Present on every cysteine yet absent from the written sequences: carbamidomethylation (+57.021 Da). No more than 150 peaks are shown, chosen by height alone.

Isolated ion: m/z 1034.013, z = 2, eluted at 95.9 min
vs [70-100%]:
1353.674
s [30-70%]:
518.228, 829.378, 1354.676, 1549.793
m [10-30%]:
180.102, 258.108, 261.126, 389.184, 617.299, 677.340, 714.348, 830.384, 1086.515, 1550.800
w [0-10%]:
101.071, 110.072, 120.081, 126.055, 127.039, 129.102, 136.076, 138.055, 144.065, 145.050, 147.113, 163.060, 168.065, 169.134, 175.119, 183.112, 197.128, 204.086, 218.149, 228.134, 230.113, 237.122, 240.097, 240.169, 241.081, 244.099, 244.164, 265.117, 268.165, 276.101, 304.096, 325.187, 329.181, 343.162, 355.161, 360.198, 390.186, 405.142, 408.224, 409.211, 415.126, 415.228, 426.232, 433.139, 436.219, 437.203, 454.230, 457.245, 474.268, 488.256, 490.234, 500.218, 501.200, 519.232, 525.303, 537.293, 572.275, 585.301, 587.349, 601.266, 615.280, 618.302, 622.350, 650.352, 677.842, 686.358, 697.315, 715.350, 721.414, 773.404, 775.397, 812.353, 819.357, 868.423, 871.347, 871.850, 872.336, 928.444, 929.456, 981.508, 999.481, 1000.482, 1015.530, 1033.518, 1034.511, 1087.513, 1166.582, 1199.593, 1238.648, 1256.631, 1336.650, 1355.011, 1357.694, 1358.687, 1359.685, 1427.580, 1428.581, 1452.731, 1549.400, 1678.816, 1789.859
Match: LM(ox)QEPVPGISAVPDEQNAR (0.99)
Calculated monoisotopic mass: 2066.0103 Da; Matched intensity: 76%; Cleavages seen: 15 of 18; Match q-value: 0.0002; Source protein: UBC core domain-containing protein (5564895, A0A903UY91); Species: Aedes aegypti; Observed mass: 2066.011 Da; Stretches of unproven order: L1-M2, P13-D14, N17-A18
Fragment ions: 101.071 -> Q immonium, 175.119 -> y1, 197.128 -> b2-CH4SO, 230.113 -> int QE-CO, 240.097 -> int QE-H2O, 258.108 -> int QE, 261.126 -> b2, 268.165 -> int PGI, 276.101 -> int M(ox)Q, 325.187 -> b3-CH4SO, 329.181 -> int GISA, 355.161 -> int QEP, 360.198 -> y3, 389.184 -> b3, 390.186 -> b3 isotope, 405.142 -> int M(ox)QE, 426.232 -> int PGISA, 454.230 -> b4-CH4SO, 488.256 -> y4, 490.234 -> a4, 500.218 -> b4-H2O, 501.200 -> b4-NH3, 518.228 -> b4, 519.232 -> b4 isotope, 525.303 -> int PGISAV, 615.280 -> b5, 617.299 -> y5, 618.302 -> y5 isotope, 650.352 -> b6-CH4SO, 677.340 -> y13^2+, 677.842 -> y13^2+ isotope, 697.315 -> b6-NH3, 714.348 -> b6, 715.350 -> b6 isotope, 775.397 -> y15^2+, 812.353 -> y7-NH3, 829.378 -> y7, 830.384 -> y7 isotope, 868.423 -> b8, 928.444 -> y8, 981.508 -> b9, 999.481 -> y9, 1000.482 -> y9 isotope, 1086.515 -> y10, 1087.513 -> y10 isotope, 1199.593 -> y11, 1238.648 -> b12, 1256.631 -> y12, 1336.650 -> y13-NH3, 1353.674 -> y13, 1354.676 -> y13 isotope, 1452.731 -> y14, 1549.793 -> y15, 1550.800 -> y15 isotope, 1789.859 -> y17-NH3

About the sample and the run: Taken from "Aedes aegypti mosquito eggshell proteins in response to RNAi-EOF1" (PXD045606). Sample organism: Aedes aegypti aegypti. Sample conditions: material: eggshell from mature ovarian follicles; extract: 6 M guanidine hydrochloride extraction, gel band; time: 4 days after blood meal. The protease used was trypsin. Tandem mass spectra were obtained on Q Exactive Plus.